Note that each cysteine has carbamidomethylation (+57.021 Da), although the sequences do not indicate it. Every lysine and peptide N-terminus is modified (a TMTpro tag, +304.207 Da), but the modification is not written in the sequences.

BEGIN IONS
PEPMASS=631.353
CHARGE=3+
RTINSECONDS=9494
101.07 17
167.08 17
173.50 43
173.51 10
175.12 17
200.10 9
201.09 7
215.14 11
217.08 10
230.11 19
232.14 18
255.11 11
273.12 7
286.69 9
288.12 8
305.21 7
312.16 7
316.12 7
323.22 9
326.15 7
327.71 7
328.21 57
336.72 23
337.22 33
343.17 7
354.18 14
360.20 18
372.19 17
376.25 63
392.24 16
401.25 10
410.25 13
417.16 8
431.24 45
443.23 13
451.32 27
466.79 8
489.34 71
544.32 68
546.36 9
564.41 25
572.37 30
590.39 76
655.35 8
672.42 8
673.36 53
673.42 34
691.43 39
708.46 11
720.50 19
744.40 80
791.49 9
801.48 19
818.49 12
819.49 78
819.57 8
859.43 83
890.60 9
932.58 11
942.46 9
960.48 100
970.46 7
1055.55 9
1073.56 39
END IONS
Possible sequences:
1. ALTTQLTDAELAQGR (99%)
Modified residues: only the fixed ones | Monoisotopic mass: 1891.0335 Da | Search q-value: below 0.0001 | Measured neutral mass: 1891.037 Da
Assigned peaks:
y9 960.48
y8 859.43
y7 744.40
b5 819.49
b3 590.39
b2 489.34
y5 544.32
b1 376.25
y6 673.36
y4 431.24
y10 1073.56
b4 691.43
b4-H2O 673.42
b3-H2O 572.37
b5-H2O 801.48
internal-TQ 230.11
y3 360.20
y2 232.14
imm(Q) 101.07
y1 175.12
b6 932.58
internal-LT 215.14
internal-TD 217.08
y10-H2O 1055.55
y9-H2O 942.46
internal-AQ 200.10
a5 791.49
internal-TDAE 417.16
y6-H2O 655.35
internal-TDA 288.12
internal-DAE 316.12
whole tag 305.21
internal-AE 201.09
y3-NH3 343.17

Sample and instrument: The sample originates from Mus musculus. enzyme=trypsin. Fragmentation: HCD; instrument: Orbitrap Fusion.